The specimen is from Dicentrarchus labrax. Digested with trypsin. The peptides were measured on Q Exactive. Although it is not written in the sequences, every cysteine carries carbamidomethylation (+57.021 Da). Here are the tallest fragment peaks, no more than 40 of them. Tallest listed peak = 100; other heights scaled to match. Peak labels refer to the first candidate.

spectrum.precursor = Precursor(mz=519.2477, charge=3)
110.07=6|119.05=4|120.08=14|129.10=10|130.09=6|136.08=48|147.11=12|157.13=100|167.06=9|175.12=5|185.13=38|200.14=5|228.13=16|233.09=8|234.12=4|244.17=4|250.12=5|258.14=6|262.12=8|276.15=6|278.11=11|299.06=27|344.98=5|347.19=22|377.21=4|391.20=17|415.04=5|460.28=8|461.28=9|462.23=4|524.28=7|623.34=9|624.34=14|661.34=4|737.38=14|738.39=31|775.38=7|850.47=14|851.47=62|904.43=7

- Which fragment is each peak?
  175.12 -> y1 +R; 377.21 -> y3 +TT; 524.28 -> y4 +F; 661.34 -> y5 +H; 775.38 -> y6 +N; 904.43 -> y7 +E; 278.11 -> b2 +YN; 250.12 -> a2; 110.07 -> imm(H); 120.08 -> imm(F); 136.08 -> imm(Y)

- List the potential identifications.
  YNFNIENHFTTR [very high]
Probable second peptide in the scan: AILNYIAEK, 2+, precursor 517.80. Ions: 147.11 -> y1; 185.13 -> b2; 276.15 -> y2; 347.19 -> y3; 460.28 -> y4; 623.34 -> y5; 737.38 -> y6; 850.47 -> y7